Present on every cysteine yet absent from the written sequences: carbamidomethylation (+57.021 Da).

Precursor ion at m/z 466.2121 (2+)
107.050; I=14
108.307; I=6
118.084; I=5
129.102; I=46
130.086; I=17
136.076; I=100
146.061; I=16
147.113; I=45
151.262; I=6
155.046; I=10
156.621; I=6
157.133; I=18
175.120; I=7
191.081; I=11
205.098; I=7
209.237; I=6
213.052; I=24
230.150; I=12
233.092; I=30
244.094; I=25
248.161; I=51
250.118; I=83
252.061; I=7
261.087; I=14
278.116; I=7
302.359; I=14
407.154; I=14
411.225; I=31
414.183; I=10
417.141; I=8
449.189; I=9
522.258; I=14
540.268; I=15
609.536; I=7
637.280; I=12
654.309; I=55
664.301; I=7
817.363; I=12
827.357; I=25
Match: NYNEYTK
Confidence: firm, 99%
PTMs: none
Elemental formula: C41H58N10O15
Calculated monoisotopic mass: 930.4083 Da
Precursor mass error: +1.4 ppm
Intensity explained: 67%
Bonds covered: 5 of 6
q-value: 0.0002
Source protein: Sorting assembly machinery 37 kDa subunit (SAM37, P50110)
Residues: 136-142
Identified fragments:
- 129.102: y1-H2O
- 130.086: y1-NH3
- 136.076: Y immonium
- 147.113: y1
- 230.150: y2-H2O
- 244.094: internal NE
- 248.161: y2
- 250.118: a2
- 261.087: b2-NH3
- 278.116: b2
- 407.154: internal YNE
- 411.225: y3
- 522.258: y4-H2O
- 540.268: y4
- 637.280: y5-NH3
- 654.309: y5

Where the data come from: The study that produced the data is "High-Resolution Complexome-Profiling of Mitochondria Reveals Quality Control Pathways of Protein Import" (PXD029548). The sample was prepared from Saccharomyces cerevisiae. Sample conditions: material: isolated mitochondria; extract: digitonin-solubilised protein complexes, blue native gel slice; fraction: gel slice 113. Proteolysis: trypsin. Measured on Orbitrap Exploris 480.